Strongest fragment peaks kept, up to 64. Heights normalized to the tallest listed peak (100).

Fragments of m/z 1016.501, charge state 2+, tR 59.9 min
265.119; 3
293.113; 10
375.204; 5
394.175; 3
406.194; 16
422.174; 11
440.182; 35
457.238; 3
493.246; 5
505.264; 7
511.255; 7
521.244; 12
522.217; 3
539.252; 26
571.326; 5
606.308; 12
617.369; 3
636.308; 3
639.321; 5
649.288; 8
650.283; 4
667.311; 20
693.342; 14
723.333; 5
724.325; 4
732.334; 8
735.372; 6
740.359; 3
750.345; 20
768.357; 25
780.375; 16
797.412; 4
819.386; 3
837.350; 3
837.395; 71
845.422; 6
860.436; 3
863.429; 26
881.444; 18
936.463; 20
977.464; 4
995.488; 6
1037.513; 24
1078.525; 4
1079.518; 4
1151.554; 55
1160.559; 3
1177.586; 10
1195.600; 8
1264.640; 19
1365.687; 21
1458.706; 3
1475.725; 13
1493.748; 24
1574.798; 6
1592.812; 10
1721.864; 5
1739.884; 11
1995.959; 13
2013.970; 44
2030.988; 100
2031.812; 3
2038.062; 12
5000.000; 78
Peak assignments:
- 406.194: y4
- 505.264: y5
- 606.308: y6
- 693.342: y7
- 780.375: y8
- 837.395: y9
- 936.463: y10
- 1037.513: y11
- 1151.554: y12
- 1264.640: y13
- 1365.687: y14
- 1493.748: y15
- 1592.812: y16
- 1739.884: y17
- 293.113: b2
- 440.182: b3
- 539.252: b4
- 667.311: b5
- 768.357: b6
- 881.444: b7
- 995.488: b8
- 1195.600: b10
- 819.386: y9-H2O
- 1475.725: y15-H2O
- 1574.798: y16-H2O
- 1721.864: y17-H2O
- 422.174: b3-H2O
- 521.244: b4-H2O
- 650.283: b5-NH3
- 750.345: b6-H2O
- 863.429: b7-H2O
- 1078.525: b9-H2O
- 1177.586: b10-H2O
- 265.119: a2
- 511.255: a4
- 740.359: a6
- 375.204: int. FVQ
- 457.238: int. QTIN
Peptide: EYFVQTINTVGSSTVGSDK 0.99
Modified residues: none | Calculated mass: 2030.9797 Da | Observed mass: 2030.987 Da | Residues whose order the peaks leave open: E1-Y2, G16-K19

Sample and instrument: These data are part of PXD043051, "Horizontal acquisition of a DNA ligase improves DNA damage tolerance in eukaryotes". The specimen is from Adineta vaga. The sample: material: whole animal soluble protein extract. The proteins had been digested by trypsin. MS/MS acquired on timsTOF Pro.